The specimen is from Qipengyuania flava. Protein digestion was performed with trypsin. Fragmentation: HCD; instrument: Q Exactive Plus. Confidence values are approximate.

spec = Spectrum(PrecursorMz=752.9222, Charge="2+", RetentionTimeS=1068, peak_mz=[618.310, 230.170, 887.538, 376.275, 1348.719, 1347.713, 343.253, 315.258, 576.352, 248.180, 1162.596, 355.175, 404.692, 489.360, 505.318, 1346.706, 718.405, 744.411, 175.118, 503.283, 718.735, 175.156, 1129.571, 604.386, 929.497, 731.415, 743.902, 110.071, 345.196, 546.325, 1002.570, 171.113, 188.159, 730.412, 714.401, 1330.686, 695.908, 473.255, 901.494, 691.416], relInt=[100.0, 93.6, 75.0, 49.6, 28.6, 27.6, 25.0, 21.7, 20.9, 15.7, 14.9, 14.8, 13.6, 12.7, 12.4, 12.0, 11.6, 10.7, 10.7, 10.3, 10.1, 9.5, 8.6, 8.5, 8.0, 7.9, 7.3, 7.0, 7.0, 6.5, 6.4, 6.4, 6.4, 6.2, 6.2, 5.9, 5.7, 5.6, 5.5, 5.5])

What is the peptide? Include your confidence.
[TMT6plex]-IC[Carbamidomethyl]DPTIAEK[TMT6plex] (confidence 99%)

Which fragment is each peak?
376.28 y(1)
505.32 y(2)
576.35 y(3)
887.54 y(6)
1002.57 y(7)
1162.60 y(8)
343.25 b(1)
503.28 b(2)
618.31 b(3)
929.50 b(6)
1129.57 b(8)
315.26 a(1)
901.49 a(6)
744.41 precursor-NH3²⁺
230.17 whole tag

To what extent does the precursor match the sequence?
Compared with the calculated m/z (752.9259), the error amounts to -4.9 ppm.

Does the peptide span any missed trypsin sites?
Zero.

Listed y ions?
y1, y2, y3, y6, y7 and y8.